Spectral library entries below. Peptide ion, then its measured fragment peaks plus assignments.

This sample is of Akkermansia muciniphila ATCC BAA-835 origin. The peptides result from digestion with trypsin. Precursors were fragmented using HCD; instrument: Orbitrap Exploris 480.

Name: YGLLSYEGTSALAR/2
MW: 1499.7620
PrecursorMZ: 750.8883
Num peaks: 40
101.071 5
110.071 6
120.081 6
129.102 16
136.076 18 immonium Y
159.076 4 int(GT)
159.092 11
175.119 7 y1
200.139 5
204.135 5
221.092 25 b2
284.103 6
289.155 8
301.127 5
334.176 40 b3
374.239 5
419.264 6
503.284 5
517.311 5 y5
618.357 5 y6
642.346 6
673.388 11
674.692 6
675.378 40 y7
741.890 5 p-H2O^2+
742.383 6
786.444 6
804.421 39 y8
873.506 12
894.481 7
967.484 46 y9
984.540 6
1001.560 7
1011.531 8
1036.509 6 y10-H2O
1054.516 100 y10
1072.595 10
1143.494 6
1167.599 30 y11
1200.660 5
Est. probability: 0.99

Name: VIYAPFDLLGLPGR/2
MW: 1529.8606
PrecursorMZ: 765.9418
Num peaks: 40
110.071 5
120.081 9 immonium F
129.102 13
136.076 19 immonium Y
173.128 8
185.165 29 a2
201.124 6
207.114 4
213.160 32 b2
217.133 4
270.144 4
329.193 17 y3
331.202 6
360.155 7 int(PFD)
376.224 25 b3
447.262 5 b4
473.239 6 int(PFDL)
499.299 21 y5
542.811 17 y10^2+
586.324 4 int(PFDLL)
612.383 12 y6
624.383 6
725.467 12 y7
816.464 4
830.958 4
840.493 12 y8
899.488 4
949.515 7
987.565 8 y9
1006.055 5
1006.560 6
1070.589 7
1071.075 8
1071.556 5
1084.614 100 y10
1144.123 7
1144.614 11
1155.652 20 y11
1201.158 5
1318.714 31 y12
Est. probability: 0.99

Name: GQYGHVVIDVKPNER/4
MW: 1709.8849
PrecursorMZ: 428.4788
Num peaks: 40
110.071 16 immonium H
129.066 7
129.102 58
136.075 6 immonium Y
141.066 5
152.034 6
169.061 14 b2-NH3
175.119 5 y1
186.087 14 b2
195.087 4 int(GH)
228.171 5 int(VK)
258.132 8 y4^2+
285.135 5
294.156 4 int(GHV)
322.180 7 y5^2+
358.150 9 int(YGH)
371.714 20 y6^2+
419.966 4
420.217 4
435.914 6 y11^3+
454.920 7 y12^3+
457.218 6 int(YGHV)
469.183 5
485.770 13 y8^2+
509.272 10 y13^3+
515.257 100 y4
535.302 9 y9^2+
546.288 7
556.287 6
564.314 4
568.248 6
572.349 12
584.839 8 y10^2+
643.353 10 y5
667.320 6
719.420 10
742.420 4 y6
784.398 10
857.449 8 y7
895.434 7
Est. probability: 0.99

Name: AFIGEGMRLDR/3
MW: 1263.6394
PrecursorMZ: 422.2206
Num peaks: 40
104.053 2 immonium M
120.081 42 immonium F
129.102 5
136.076 36
147.113 4
159.076 2
169.133 3
171.112 2 int(IG)
175.119 14 y1
191.118 36 a2
219.113 11 b2
221.092 3
233.165 5
270.181 4
278.152 4
374.199 12 y6^2+
401.222 2
403.230 2 y3
409.192 3
411.192 2
438.720 3 y7^2+
449.713 3
458.721 2 y8-NH3^2+
467.232 70 y8^2+
508.260 3
509.265 5
510.260 3
514.771 4 y9-H2O^2+
515.264 3 y9-NH3^2+
523.774 100 y9^2+
597.308 14 y10^2+
622.346 4
647.390 5
678.365 4
679.370 16
730.366 6 y6-NH3
759.343 5
872.428 9
890.442 3
916.429 8 y8-NH3
Est. probability: 0.99

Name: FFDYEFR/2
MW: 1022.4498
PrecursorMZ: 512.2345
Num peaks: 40
101.071 7
120.081 100 immonium F
129.066 2
129.102 6
136.076 7 immonium Y
158.092 2 y1-NH3
175.120 7 y1
185.092 2
187.144 25
215.139 4
263.102 2 int(FD)
267.149 34 a2
295.143 5 b2
305.160 4 y2-NH3
322.187 14 y2
408.141 2 int(DYE)
410.169 3 b3
417.244 2
451.229 5 y3
488.281 3
559.319 7
614.293 30 y4
618.385 2
633.656 4
633.993 4
634.324 2
671.352 3
671.688 4
674.346 8
705.038 3
705.369 4
712.289 2 y5-NH3
729.319 75 y5
738.716 3
802.439 3
876.388 30 y6
892.472 2
931.483 2
949.987 5
1006.529 3
Est. probability: 0.99